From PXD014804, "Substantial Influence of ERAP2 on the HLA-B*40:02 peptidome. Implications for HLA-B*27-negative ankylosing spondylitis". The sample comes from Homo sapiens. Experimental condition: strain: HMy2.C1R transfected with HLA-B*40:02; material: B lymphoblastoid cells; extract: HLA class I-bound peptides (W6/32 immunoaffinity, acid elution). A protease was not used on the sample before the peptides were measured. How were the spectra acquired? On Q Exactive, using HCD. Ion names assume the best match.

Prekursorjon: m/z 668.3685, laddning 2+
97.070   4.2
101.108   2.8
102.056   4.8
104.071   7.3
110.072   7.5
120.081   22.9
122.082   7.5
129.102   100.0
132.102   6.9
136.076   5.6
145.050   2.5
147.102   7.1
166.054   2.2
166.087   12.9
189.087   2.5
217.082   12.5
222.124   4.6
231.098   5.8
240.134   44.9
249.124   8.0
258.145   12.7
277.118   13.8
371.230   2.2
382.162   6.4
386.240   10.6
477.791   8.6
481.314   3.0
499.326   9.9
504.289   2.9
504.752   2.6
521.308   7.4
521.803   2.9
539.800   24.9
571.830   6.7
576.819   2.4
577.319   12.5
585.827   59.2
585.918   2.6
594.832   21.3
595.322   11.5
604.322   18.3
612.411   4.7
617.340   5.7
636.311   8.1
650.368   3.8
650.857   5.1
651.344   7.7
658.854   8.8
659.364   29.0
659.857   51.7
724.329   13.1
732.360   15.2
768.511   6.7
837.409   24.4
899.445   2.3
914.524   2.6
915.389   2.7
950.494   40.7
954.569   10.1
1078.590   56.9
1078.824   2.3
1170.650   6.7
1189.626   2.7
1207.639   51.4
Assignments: y1 +F (166.09) | y3 +SE (382.16) | y6 +RGE (724.33) | y7 +I (837.41) | y8 +L (950.49) | y9 +K (1078.59) | y9++ (539.80) | y10 +E (1207.64) | y10++ (604.32) | b2 +KE (258.15) | b3 +K (386.24) | b4 +L (499.33) | b5 +I (612.41) | b6 +R (768.51) | b8 +GE (954.57) | b8++ (477.79) | b9++ +S (521.31) | b10 +E (1170.65) | b10++ (585.83) | y2-H2O (277.12) | y10-H2O (1189.63) | y10-H2O++ (595.32) | b2-H2O (240.13) | b4-H2O (481.31) | b10-H2O++ (576.82) | b10-NH3++ (577.32) | a1 (101.11) | precursor-H2O++ (659.36) | precursor-NH3++ (659.86) | internal-ES-CO (189.09) | internal-ES (217.08) | internal-EKL (371.23) | Imm-E (102.06) | Imm-F (120.08)
Proposed sequence: KEKLIRGESEF
Certainty: 99%
Lower-ranked matches: none found
Theoretical neutral mass: 1334.7194 Da
Backbone bonds with an ion: 9 of 10
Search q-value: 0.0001
From protein: Mitotic checkpoint serine/threonine-protein kinase BUB1 (BUB1, O43683)
Position in protein: 239-249